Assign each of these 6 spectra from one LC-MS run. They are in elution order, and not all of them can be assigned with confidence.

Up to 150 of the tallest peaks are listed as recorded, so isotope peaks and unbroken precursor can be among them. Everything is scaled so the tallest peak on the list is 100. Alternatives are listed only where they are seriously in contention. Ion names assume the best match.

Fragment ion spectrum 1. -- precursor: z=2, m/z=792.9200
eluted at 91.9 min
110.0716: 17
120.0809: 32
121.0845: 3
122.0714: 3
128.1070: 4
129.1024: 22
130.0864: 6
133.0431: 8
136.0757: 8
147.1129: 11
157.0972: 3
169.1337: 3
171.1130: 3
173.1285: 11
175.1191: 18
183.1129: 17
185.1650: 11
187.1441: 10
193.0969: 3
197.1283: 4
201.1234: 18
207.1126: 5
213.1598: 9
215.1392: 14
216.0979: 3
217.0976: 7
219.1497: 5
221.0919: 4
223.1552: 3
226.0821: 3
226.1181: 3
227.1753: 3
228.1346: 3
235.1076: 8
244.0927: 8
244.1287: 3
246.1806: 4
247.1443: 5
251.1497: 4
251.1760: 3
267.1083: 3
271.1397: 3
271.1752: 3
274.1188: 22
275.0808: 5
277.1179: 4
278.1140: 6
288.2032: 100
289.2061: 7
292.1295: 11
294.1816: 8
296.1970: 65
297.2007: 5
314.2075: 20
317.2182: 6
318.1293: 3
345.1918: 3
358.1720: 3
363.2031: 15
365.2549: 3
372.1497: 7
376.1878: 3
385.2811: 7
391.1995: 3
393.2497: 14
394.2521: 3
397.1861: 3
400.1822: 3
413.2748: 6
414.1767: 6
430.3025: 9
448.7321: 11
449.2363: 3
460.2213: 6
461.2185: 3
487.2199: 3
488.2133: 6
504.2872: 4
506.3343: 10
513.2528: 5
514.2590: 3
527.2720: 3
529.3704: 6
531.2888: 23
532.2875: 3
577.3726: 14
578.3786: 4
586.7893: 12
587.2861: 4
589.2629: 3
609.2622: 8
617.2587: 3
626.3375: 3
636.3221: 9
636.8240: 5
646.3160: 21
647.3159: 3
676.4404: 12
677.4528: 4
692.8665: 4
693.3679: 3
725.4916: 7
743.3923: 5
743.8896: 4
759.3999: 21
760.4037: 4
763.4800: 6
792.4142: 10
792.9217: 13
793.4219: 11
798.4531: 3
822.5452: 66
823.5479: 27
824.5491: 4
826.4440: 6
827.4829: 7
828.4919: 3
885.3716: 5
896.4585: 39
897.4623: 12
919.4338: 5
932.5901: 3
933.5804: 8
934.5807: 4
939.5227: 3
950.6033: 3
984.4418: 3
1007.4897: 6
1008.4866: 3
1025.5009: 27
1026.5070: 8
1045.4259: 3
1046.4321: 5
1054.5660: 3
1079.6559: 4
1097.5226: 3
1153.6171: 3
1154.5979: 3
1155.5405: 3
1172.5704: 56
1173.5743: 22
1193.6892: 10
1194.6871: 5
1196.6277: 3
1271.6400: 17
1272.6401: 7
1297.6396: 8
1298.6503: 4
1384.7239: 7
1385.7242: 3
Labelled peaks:
175.12	y1 +R
288.20	y2 +L
531.29	y4 +QD
646.32	y5 +D
759.40	y6 +I
896.46	y7 +H
448.73	y7++
1025.50	y8 +E
513.25	y8++
1172.57	y9 +F
586.79	y9++
1271.64	y10 +V
636.32	y10++
1384.72	y11 +L
692.87	y11++
743.39	y12++ +T
201.12	b2 +VT
314.21	b3 +L
413.27	b4 +V
826.44	b7 +FEH
939.52	b8 +I
1054.57	b9 +D
1297.64	b11 +QD
271.18	y2-NH3
1007.49	y8-H2O
1155.54	y9-NH3
183.11	b2-H2O
296.20	b3-H2O
173.13	a2
385.28	a4
798.45	a7
792.92	p++
185.17	internal LV-CO
187.14	internal TL-CO
197.13	internal TL-H2O
213.16	internal LV
215.14	internal TL
216.10	internal DQ-CO
219.15	internal VF-CO
223.16	internal HI-CO
244.09	internal DQ
247.14	internal VF
251.15	internal HI
267.11	internal EH
277.12	internal FE
376.19	internal VFE
414.18	internal FEH
110.07	immonium H
120.08	immonium F
121.08	immonium F M+1
289.21	y2 M+1
297.20	b3-H2O M+1
449.24	y7++ M+1
532.29	y4 M+1
587.29	y9++ M+1
636.82	y10++ M+1
647.32	y5 M+1
693.37	y11++ M+1
743.89	y12++ M+1
760.40	y6 M+1
793.42	p++ M+1
897.46	y7 M+1
1008.49	y8-H2O M+1
1026.51	y8 M+1
1173.57	y9 M+1
1272.64	y10 M+1
1298.65	b11 M+1
1385.72	y11 M+1
Peptide candidates:
#1 VTLVFEHIDQDLR | 0.90
Intensity explained: 60% | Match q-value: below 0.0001
Probably co-isolated: FSGVNEQPPVVLAVK (2+, m/z 792.45): y1 147.11, b2 235.11, y2 246.18, b3 292.13, y3 317.22, b4 391.20, y4 430.30, y5 529.37, y7 725.49, y8 822.55, y9 950.60, y11 1193.69

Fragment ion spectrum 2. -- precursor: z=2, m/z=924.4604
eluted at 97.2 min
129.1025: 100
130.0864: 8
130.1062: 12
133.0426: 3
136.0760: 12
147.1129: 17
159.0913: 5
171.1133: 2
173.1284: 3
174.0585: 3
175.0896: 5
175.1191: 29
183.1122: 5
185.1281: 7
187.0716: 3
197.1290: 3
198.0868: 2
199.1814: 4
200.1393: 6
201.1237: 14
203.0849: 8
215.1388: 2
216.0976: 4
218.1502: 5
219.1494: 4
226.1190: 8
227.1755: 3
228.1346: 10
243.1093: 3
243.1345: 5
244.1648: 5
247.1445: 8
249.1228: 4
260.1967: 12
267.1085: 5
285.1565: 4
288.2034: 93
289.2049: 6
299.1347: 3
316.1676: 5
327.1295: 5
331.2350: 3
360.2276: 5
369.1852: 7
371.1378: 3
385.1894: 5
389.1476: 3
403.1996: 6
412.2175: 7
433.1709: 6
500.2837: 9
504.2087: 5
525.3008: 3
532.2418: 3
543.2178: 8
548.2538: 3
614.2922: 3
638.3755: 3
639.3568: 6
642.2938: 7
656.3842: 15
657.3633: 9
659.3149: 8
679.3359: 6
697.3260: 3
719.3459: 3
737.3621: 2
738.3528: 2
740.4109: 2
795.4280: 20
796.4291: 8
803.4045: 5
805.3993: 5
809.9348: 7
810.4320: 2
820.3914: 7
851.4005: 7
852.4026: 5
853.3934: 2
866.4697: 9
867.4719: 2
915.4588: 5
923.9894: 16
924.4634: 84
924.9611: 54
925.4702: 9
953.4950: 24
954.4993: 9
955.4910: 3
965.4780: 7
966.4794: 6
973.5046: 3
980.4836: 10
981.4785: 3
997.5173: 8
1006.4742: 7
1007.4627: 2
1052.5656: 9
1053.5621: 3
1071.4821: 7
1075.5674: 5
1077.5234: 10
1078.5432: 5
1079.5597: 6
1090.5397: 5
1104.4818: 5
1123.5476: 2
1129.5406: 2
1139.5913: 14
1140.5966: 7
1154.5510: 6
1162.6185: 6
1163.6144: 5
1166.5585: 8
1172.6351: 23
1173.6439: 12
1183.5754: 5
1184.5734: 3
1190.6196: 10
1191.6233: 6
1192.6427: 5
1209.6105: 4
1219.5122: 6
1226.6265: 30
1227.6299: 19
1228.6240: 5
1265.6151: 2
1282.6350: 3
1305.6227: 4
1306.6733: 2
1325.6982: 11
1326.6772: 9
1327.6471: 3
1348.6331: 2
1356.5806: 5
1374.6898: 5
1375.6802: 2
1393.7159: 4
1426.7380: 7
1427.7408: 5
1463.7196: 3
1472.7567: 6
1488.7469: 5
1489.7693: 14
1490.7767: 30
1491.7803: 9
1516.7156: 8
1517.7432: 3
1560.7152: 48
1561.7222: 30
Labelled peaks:
175.12	y1 +R
288.20	y2 +L
500.28	y4 +PD
656.38	y5 +R
997.52	y8 +PED
1183.58	y9 +W
1282.64	y10 +V
203.08	b2 +AM
316.17	b3 +L
403.20	b4 +S
851.40	b7 +YVW
1077.52	b9 +PE
1348.63	b11 +DR
1560.72	b13 +PD
638.38	y5-H2O
639.36	y5-NH3
980.48	y8-NH3
1166.56	y9-NH3
1265.62	y10-NH3
385.19	b4-H2O
548.25	b5-H2O
175.09	a2
915.46	p-H2O++
924.46	p++
369.19	internal DRP
136.08	immonium Y
159.09	immonium W
289.20	y2 M+1
852.40	b7 M+1
924.96	p++ M+1
925.47	p++ M+2
981.48	y8-NH3 M+1
1184.57	y9 M+1
1561.72	b13 M+1
Peptide candidates:
#1 AMLSYVWPEDRPDLR | 0.99
Intensity explained: 37% | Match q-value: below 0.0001

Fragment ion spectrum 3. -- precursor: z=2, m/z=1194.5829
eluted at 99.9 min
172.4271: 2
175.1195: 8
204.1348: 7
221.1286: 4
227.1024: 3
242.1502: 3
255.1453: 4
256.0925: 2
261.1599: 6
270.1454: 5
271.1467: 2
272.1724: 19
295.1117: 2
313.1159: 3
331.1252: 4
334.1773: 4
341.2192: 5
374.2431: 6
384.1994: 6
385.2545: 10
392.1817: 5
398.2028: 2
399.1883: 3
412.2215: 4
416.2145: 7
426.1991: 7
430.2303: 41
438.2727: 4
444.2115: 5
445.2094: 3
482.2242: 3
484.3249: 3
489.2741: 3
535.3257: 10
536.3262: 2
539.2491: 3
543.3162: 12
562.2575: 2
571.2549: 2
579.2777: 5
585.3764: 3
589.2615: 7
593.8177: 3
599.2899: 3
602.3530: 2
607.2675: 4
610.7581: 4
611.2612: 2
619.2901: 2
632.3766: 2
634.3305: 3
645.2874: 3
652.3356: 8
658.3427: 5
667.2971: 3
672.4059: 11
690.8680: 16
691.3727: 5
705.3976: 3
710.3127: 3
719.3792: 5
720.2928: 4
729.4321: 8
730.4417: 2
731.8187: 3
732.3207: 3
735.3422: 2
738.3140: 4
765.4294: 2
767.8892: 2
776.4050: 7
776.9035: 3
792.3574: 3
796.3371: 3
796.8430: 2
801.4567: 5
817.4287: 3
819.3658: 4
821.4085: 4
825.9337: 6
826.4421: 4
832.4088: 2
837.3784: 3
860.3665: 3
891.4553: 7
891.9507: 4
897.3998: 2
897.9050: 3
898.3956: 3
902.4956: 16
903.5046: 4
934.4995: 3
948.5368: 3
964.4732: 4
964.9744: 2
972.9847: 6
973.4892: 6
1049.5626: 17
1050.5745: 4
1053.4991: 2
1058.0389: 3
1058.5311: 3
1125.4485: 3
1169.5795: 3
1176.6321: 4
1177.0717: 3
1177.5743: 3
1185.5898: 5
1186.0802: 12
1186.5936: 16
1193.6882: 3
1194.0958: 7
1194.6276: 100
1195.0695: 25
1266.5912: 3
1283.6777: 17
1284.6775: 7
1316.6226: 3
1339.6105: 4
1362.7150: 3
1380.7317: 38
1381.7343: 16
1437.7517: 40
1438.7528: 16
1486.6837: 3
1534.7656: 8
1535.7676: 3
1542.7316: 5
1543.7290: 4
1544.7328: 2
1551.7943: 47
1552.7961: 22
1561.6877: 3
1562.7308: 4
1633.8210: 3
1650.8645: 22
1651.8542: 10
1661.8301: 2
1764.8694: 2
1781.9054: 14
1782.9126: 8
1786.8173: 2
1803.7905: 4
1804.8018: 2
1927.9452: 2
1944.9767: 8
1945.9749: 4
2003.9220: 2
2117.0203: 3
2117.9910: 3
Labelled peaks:
175.12	y1 +R
272.17	y2 +P
385.25	y3 +L
484.32	y4 +V
585.38	y5 +T
672.41	y6 +S
902.50	y8 +TE
1049.56	y9 +F
1283.68	y11 +PH
1380.73	y12 +P
690.87	y12++
1437.75	y13 +G
719.38	y13++
1551.79	y14 +N
776.41	y14++
1650.86	y15 +V
825.93	y15++
1781.91	y16 +M
891.46	y16++
1944.98	y17 +Y
972.98	y17++
1058.04	y19++ +GL
331.13	b4
444.21	b5 +L
607.27	b6 +Y
738.31	b7 +M
837.38	b8 +V
1339.61	b13
1486.68	b14 +F
1803.79	b17 +TES
2003.92	b19 +TV
2117.02	b20 +L
255.15	y2-NH3
1362.72	y12-H2O
1534.77	y14-NH3
767.89	y14-NH3++
817.43	y15-NH3++
1764.87	y16-NH3
1927.95	y17-NH3
964.47	y17-NH3++
256.09	b3-H2O
313.12	b4-H2O
426.20	b5-H2O
589.26	b6-H2O
819.37	b8-H2O
416.21	a5
579.28	a6
1185.59	p-H2O++
1186.08	p-NH3++
295.11	internal YM
334.18	internal GLY
691.37	y12++ M+1
776.90	y14++ M+1
826.44	y15++ M+1
891.95	y16++ M+1
903.50	y8 M+1
964.97	y17-NH3++ M+1
973.49	y17++ M+1
1050.57	y9 M+1
1284.68	y11 M+1
1381.73	y12 M+1
1438.75	y13 M+1
1535.77	y14-NH3 M+1
1552.80	y14 M+1
1651.85	y15 M+1
1782.91	y16 M+1
1804.80	b17 M+1
1945.97	y17 M+1
Peptide candidates:
#1 GSEGLYMVNGPPHFTESTVLPR | 0.99
Intensity explained: 55% | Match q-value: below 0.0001

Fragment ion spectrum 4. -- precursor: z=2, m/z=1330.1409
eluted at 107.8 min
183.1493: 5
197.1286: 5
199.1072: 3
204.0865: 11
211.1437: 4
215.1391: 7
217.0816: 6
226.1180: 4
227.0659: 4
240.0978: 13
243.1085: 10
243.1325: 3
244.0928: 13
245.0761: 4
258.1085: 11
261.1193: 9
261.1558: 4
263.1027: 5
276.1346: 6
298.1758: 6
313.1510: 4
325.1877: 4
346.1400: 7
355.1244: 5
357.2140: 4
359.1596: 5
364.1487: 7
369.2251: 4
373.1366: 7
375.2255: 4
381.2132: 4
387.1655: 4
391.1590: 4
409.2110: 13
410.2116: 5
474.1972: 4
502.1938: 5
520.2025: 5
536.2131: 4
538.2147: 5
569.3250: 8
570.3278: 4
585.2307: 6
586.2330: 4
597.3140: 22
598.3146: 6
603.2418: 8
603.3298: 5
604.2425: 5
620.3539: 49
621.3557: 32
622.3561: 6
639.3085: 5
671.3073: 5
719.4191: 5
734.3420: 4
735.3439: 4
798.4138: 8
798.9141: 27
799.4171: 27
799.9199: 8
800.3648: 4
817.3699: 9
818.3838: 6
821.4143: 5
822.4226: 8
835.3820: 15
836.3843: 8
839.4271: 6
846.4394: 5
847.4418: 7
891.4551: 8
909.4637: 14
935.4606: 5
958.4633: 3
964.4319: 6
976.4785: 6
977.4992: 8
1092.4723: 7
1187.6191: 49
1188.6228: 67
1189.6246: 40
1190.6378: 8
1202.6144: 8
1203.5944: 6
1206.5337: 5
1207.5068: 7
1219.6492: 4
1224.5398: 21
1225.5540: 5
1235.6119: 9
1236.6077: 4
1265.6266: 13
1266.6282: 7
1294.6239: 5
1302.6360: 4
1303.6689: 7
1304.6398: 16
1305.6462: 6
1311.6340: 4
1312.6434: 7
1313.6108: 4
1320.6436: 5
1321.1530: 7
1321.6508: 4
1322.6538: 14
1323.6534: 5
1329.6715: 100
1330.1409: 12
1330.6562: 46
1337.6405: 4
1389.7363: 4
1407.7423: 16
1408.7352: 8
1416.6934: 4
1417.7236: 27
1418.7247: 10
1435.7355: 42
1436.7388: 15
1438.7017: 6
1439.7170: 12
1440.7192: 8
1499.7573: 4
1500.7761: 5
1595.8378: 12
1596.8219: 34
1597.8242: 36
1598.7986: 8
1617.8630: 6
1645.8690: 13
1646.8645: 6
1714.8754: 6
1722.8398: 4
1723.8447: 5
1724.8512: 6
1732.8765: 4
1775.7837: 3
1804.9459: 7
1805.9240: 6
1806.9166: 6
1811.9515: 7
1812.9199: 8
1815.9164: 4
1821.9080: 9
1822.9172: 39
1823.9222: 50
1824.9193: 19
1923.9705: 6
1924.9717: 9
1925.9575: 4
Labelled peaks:
261.12	y2 +QN
1224.54	y11
276.13	b2 +FQ
597.31	b5 +LAH
822.42	b7 +PQ
909.46	b8 +S
1235.61	b11 +PTQ
1322.65	b12 +S
1435.74	b13 +L
1645.87	b15 +PL
243.11	y2-H2O
244.09	y2-NH3
373.14	y3-NH3
1206.53	y11-H2O
1207.51	y11-NH3
891.46	b8-H2O
1304.64	b12-H2O
1417.72	b13-H2O
1714.88	b16-H2O
1815.92	b17-H2O
1407.74	a13
1330.14	p++
298.18	internal SLP
313.15	internal PQS
520.20	internal FDEQ
639.31	internal PQSPTQ
598.31	b5 M+1
1236.61	b11 M+1
1305.65	b12-H2O M+1
1323.65	b12 M+1
1408.74	a13 M+1
1418.72	b13-H2O M+1
1436.74	b13 M+1
1646.86	b15 M+1
Peptide candidates:
#1 FQLAHPQSPTQSLPLSTSSFDEQN | 0.90
Intensity explained: 23% | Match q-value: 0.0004

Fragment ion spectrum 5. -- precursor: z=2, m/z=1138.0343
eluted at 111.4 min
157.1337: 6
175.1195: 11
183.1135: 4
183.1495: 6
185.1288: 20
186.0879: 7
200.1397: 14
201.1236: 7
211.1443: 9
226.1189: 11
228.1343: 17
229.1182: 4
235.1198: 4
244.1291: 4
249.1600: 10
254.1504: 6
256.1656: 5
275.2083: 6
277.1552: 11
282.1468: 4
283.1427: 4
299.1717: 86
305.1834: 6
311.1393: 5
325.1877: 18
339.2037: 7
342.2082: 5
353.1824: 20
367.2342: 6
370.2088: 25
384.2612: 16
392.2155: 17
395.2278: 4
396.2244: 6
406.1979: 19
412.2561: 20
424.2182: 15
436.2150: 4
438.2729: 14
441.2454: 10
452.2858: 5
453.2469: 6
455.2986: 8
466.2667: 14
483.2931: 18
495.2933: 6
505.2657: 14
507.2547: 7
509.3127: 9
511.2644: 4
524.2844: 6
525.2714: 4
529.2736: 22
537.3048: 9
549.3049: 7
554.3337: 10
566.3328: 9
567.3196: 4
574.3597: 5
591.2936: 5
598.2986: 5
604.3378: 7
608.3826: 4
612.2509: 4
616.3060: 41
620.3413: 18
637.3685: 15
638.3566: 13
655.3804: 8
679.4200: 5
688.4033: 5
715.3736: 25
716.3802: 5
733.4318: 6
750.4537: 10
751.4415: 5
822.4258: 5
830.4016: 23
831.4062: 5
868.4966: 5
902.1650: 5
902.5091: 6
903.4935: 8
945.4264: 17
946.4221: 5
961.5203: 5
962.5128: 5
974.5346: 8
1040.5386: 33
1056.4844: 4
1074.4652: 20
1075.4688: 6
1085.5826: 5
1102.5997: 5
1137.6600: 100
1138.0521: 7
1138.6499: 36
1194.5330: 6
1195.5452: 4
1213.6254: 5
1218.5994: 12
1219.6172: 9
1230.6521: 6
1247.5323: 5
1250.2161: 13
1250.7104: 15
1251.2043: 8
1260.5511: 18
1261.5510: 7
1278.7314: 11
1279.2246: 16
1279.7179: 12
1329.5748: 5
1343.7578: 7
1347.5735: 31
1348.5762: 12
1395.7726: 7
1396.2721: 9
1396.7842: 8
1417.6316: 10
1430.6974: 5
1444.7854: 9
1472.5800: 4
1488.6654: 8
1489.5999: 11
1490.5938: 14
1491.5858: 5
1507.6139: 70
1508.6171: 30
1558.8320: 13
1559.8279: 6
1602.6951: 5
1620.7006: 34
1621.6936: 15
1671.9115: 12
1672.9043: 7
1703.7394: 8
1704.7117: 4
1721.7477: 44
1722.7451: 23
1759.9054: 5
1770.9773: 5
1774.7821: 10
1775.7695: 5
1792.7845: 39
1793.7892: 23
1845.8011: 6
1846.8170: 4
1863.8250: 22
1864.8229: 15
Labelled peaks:
305.18	y3 +SAK
392.22	y4 +S
529.27	y5 +H
616.31	y6 +S
715.37	y7 +V
830.40	y8 +D
945.43	y9 +D
1074.47	y10 +E
1260.55	y11 +W
1347.57	y12 +S
1507.61	y13 +C[Carbamidomethyl]
1620.70	y14 +I
1721.75	y15 +T
1792.78	y16 +A
1863.83	y17 +A
185.13	b2 +LA
299.17	b3 +N
412.26	b4 +L
483.29	b5 +A
554.33	b6 +A
655.38	b7 +T
200.14	y2-H2O
201.12	y2-NH3
511.26	y5-H2O
598.30	y6-H2O
1329.57	y12-H2O
1489.60	y13-H2O
1490.59	y13-NH3
1602.70	y14-H2O
1703.74	y15-H2O
1704.71	y15-NH3
1774.78	y16-H2O
1845.80	y17-H2O
282.15	b3-NH3
395.23	b4-NH3
466.27	b5-NH3
537.30	b6-NH3
637.37	b7-H2O
638.36	b7-NH3
750.45	b8-H2O
751.44	b8-NH3
157.13	a2
384.26	a4
455.30	a5
186.09	internal AN
226.12	internal AAT-H2O
228.13	internal NL
244.13	internal AAT
256.17	internal LAA
370.21	internal ANLA
716.38	y7 M+1
831.41	y8 M+1
946.42	y9 M+1
1075.47	y10 M+1
1261.55	y11 M+1
1348.58	y12 M+1
1491.59	y13-NH3 M+1
1508.62	y13 M+1
1621.69	y14 M+1
1722.75	y15 M+1
1793.79	y16 M+1
1846.82	y17-H2O M+1
1864.82	y17 M+1
Peptide candidates:
#1 LANLAATIC[Carbamidomethyl]SWEDDVSHSSAK | 0.99
Intensity explained: 55% | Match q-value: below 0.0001

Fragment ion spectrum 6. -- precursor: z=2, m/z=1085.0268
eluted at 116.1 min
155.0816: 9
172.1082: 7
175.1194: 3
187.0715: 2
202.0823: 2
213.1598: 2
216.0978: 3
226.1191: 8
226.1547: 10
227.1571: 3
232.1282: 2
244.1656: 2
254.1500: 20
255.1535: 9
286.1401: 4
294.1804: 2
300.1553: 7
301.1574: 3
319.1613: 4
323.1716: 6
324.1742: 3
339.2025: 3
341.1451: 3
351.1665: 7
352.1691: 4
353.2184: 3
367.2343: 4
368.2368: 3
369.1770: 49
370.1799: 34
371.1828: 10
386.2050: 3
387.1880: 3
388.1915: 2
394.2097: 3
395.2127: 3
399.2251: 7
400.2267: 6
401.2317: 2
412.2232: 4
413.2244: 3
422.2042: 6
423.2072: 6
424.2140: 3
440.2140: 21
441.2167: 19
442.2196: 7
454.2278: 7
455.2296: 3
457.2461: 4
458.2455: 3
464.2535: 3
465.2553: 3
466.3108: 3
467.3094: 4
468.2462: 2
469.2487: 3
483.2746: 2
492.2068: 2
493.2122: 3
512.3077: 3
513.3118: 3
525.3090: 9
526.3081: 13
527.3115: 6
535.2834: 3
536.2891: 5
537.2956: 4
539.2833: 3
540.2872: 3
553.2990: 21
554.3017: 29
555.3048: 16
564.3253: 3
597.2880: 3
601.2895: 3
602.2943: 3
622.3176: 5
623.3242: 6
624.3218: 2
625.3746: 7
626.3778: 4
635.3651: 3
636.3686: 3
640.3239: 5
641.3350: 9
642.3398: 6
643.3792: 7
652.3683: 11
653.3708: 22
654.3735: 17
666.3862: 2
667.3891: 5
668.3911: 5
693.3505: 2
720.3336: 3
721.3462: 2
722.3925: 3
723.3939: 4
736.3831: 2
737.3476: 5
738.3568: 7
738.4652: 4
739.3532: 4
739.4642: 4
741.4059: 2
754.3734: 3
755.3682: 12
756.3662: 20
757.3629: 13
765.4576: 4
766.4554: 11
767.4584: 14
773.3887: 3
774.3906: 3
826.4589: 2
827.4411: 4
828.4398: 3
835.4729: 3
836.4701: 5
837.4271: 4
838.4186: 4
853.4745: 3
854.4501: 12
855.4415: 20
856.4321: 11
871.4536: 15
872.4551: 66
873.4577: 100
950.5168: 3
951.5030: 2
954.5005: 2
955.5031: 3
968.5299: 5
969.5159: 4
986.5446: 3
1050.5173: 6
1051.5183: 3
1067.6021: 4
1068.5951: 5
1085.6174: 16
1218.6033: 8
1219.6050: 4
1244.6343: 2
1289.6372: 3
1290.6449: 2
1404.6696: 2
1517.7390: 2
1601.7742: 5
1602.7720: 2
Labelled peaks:
294.18	y2 +FK
597.29	y5 +SSE
1050.52	y9
1218.60	y11 +PA
1289.64	y12 +A
1404.67	y13 +D
1517.74	y14 +L
601.29	y11-NH3++
1051.52	y9 M+1
1219.61	y11 M+1
1290.64	y12 M+1
Peptide candidates:
#1 [Acetyl]-ADPTPQLDAPAPQEVSSEFK | 0.60

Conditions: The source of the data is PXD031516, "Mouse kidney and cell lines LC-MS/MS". Taxonomy: Mus musculus. The study characterises ZNG1 (a COG0523 GTPase) as a zinc metallochaperone that activates the zinc metalloprotease METAP1 and regulates cellular zinc homeostasis. Mouse tissues from wild-type and Zng1 knockout mice, some fed a low-zinc diet, were analysed by shotgun and targeted or data-independent proteomics. Only a single wild-type run is deposited here. Sample details: genotype: wild type. The digest was prepared with trypsin. MS/MS fragmentation: HCD.